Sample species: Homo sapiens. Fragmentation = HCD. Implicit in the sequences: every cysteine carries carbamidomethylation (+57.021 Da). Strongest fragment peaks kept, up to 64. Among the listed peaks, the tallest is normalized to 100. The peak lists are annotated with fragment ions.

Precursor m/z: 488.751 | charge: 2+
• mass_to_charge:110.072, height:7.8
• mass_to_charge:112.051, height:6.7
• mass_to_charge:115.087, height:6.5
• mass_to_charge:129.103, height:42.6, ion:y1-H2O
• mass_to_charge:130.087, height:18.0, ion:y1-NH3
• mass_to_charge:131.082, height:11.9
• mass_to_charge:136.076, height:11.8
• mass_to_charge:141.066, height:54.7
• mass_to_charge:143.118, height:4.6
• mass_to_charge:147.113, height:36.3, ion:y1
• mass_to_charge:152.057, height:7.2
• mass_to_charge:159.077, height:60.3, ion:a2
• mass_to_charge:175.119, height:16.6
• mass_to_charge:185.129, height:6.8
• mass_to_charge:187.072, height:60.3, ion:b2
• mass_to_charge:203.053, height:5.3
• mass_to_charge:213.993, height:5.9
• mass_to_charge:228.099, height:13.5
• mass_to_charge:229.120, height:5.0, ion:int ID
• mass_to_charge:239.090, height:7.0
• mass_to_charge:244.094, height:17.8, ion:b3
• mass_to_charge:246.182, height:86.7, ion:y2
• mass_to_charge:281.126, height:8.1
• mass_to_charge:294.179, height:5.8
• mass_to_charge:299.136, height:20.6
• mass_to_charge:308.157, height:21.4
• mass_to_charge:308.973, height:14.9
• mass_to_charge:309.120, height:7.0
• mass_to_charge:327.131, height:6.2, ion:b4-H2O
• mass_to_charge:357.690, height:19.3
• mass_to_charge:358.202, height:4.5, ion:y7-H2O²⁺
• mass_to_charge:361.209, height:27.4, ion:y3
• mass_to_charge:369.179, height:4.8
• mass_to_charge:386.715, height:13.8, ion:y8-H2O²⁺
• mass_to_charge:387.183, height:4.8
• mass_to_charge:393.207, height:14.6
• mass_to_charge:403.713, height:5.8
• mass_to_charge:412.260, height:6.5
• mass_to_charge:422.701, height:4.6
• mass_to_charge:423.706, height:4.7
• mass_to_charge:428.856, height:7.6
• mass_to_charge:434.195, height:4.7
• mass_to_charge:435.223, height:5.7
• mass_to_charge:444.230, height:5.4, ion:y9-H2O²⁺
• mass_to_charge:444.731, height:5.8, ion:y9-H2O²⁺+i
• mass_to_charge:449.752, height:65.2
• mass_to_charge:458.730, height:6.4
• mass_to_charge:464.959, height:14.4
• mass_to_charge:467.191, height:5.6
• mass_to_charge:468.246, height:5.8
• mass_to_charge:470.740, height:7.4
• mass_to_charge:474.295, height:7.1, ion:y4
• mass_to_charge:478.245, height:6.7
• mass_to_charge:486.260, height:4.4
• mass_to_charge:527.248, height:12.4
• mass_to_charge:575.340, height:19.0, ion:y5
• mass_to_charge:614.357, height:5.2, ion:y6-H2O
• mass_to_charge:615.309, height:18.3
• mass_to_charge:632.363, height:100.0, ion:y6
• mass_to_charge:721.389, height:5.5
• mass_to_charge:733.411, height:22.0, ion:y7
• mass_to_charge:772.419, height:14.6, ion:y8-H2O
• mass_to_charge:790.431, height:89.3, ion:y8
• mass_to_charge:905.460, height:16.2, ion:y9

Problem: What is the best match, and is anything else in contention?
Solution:
#1 ADGTGTIDVK - firm

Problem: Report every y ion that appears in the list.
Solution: y1, y2, y3, y4, y5, y6, y7, y8 and y9.